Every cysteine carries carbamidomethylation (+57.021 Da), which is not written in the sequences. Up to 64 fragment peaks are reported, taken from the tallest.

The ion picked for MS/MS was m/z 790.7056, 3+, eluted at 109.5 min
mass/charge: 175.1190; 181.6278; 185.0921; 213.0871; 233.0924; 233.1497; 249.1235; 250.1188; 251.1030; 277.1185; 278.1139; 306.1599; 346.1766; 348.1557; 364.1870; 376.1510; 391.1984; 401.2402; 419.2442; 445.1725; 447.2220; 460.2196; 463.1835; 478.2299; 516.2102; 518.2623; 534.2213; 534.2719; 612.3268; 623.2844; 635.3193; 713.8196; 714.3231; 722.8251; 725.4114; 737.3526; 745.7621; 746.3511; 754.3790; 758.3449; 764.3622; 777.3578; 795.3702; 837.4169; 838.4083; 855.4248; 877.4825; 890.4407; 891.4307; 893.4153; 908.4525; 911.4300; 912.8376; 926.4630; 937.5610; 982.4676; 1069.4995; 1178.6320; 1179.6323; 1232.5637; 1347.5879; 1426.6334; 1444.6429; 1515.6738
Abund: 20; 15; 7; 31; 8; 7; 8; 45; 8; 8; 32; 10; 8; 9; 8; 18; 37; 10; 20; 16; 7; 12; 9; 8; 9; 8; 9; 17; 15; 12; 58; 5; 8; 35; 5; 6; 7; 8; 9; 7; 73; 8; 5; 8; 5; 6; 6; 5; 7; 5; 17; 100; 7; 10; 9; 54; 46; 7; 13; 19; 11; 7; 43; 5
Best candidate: NYLSYLTAPDYSAFETDIMR - 99%
PTMs: none
Theoretical neutral mass: 2369.0886 Da
Explained intensity: 84%
Backbone bonds with an ion: 17 of 19
Measured neutral mass: 2369.095 Da
Residues whose order the peaks leave open: N1-Y2, Y5-L6
What each peak is: 175.1190 = y1 | 185.0921 = internal PD-CO | 213.0871 = internal PD | 233.0924 = internal SY-H2O | 249.1235 = internal FE-CO | 250.1188 = a2 | 251.1030 = internal SY | 277.1185 = internal FE | 278.1139 = b2 | 306.1599 = y2 | 346.1766 = internal YLS-H2O | 348.1557 = internal AFE | 364.1870 = internal YLS | 376.1510 = internal PDY | 391.1984 = b3 | 419.2442 = y3 | 460.2196 = b4-H2O | 463.1835 = internal PDYS | 478.2299 = b4 | 534.2213 = internal PDYSA | 534.2719 = y4 | 623.2844 = b5-H2O | 635.3193 = y5 | 713.8196 = y12-H2O++ | 714.3231 = y12-H2O++ isotope | 722.8251 = y12++ | 737.3526 = b6-NH3 | 746.3511 = y6-H2O | 754.3790 = b6 | 758.3449 = y13++ | 764.3622 = y6 | 837.4169 = b7-H2O | 855.4248 = b7 | 893.4153 = y7-H2O | 908.4525 = b8-H2O | 911.4300 = y7 | 926.4630 = b8 | 982.4676 = y8 | 1069.4995 = y9 | 1232.5637 = y10 | 1347.5879 = y11 | 1426.6334 = y12-H2O | 1444.6429 = y12 | 1515.6738 = y13

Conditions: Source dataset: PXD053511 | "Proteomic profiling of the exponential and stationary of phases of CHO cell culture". The specimen is from Cricetulus griseus. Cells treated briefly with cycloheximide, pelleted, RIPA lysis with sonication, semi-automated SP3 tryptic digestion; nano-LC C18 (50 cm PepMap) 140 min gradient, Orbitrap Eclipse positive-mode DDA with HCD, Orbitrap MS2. Conditions of this sample: strain: CHO-K1GS (non-antibody producing); material: cell pellet; medium: CD FortiCHO with 4 mM L-glutamine; treatment: cycloheximide before harvest; dose: 100 µg/ml for 5 min; time: 96 h (exponential phase). Digestion was done with trypsin. Precursors were fragmented using HCD; instrument: Orbitrap Eclipse.